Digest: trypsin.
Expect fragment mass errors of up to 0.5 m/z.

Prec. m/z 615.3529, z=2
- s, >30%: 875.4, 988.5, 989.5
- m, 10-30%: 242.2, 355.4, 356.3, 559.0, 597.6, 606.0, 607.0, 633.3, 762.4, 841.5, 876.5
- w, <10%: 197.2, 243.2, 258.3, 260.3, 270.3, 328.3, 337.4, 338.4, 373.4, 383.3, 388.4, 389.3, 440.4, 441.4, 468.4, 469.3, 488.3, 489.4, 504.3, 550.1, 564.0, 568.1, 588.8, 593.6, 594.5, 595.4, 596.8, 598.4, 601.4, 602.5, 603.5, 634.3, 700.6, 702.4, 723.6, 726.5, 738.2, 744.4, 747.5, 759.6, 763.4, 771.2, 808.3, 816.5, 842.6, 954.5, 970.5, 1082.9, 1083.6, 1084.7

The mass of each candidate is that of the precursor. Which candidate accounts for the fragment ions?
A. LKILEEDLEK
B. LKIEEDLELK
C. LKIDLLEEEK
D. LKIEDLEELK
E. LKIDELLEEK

A

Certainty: 0.99
Fragment ions: 988.5 is y8 | 875.4 is y7 | 989.5 is y8 iso1 | 762.4 is y6 | 559.0 is y9²⁺ | 876.5 is y7 iso1 | 242.2 is b2 | 355.4 is b3 | 597.6 is b5 | 633.3 is y5 | 841.5 is b7 | 389.3 is y3 | 763.4 is y6 iso1 | 1083.6 is b9 | 598.4 is b5 iso1 | 842.6 is b7 iso1 | 468.4 is b4 | 504.3 is y4 | 337.4 is b3-H2O | 1084.7 is b9 iso1 | 634.3 is y5 iso1 | 440.4 is a4 | 726.5 is b6 | 954.5 is b8 | 744.4 is y6-H2O | 970.5 is y8-H2O